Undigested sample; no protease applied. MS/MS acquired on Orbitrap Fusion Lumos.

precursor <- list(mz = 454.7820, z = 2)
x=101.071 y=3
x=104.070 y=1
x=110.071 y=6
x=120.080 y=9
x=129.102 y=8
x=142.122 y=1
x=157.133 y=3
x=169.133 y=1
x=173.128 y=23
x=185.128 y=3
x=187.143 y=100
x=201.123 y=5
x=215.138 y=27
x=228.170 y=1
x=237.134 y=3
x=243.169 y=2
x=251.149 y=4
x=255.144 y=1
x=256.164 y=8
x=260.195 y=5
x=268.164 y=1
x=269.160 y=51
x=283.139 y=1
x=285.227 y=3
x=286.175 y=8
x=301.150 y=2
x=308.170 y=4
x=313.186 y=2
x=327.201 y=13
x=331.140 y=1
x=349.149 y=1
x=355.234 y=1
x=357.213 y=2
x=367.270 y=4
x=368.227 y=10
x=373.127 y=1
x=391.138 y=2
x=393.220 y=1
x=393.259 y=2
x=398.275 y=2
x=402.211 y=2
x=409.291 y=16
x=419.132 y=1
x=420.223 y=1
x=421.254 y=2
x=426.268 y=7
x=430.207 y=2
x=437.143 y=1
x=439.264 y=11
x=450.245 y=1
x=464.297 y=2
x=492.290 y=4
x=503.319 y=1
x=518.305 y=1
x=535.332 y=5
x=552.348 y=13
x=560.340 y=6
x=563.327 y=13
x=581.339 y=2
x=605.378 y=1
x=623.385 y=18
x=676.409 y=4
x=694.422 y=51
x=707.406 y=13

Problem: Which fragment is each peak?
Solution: y2 +HL (269.16), y3 +V (368.23), y4 +A (439.26), y5 +I (552.35), y6 +A (623.39), y7 +A (694.42), b2 +TL (215.14), b3 +A (286.18), b4 +A (357.21), y2-H2O (251.15), y4-H2O (421.25), b3-H2O (268.16), a2 (187.14), int LA-CO (157.13), int LA (185.13), int VH (237.13), int LAA (256.16), int AVH (308.17), int AAIA (327.20), int AIAV (355.23), immonium H (110.07)

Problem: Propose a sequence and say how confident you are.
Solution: {"TLAAIAVHL": "99%"}

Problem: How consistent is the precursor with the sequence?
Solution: Referenced to the computed m/z of 454.7818, the error is +0.4 ppm.

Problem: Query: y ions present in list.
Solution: y2, y3, y4, y5, y6 and y7.

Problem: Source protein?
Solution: Activity-dependent neuroprotector homeobox protein 2 (ADNP2, Q6IQ32, Homo sapiens), residues 927 to 935.

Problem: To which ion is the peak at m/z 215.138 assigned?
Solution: The peak at m/z 215.138 belongs to b2, i.e. the first 2 residues (TL), charge 1+.